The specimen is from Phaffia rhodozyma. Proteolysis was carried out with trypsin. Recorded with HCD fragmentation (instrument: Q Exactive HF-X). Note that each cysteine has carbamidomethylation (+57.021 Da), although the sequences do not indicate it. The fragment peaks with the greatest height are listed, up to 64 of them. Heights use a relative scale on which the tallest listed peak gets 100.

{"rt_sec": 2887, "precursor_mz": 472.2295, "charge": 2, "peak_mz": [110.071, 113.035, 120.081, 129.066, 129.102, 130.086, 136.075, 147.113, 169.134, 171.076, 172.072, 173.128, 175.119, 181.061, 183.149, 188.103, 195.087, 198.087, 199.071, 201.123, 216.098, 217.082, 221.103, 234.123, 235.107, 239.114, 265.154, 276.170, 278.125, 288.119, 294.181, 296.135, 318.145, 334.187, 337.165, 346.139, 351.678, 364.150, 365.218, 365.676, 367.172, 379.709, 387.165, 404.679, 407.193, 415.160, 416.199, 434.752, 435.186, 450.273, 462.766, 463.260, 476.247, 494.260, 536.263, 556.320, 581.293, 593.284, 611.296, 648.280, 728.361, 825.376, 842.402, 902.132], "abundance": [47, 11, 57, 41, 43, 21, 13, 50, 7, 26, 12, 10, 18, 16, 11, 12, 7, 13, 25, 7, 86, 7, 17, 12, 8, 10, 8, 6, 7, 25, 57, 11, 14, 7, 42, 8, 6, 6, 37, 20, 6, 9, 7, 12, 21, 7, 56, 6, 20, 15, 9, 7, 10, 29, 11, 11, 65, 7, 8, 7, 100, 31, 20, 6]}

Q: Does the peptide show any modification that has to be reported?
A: No, nothing to report.

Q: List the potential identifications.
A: TNFSEAFK
How sure: secure, 99%
Competing matches: none

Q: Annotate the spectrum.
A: Imm-F (120.081), y1-H2O (129.102), y1-NH3 (130.086), y1 (147.113), a2 (188.103), b2-H2O (198.087), b2-NH3 (199.071), b2 (216.098), int SE (217.082), int FS (235.107), y2-H2O (276.170), int SEA (288.119), y2 (294.181), b3-NH3 (346.139), int FSE (364.150), y3 (365.218), int FSEA (435.186), y4-H2O (476.247), y4 (494.260), y5 (581.293), y6 (728.361), y7-NH3 (825.376), y7 (842.402)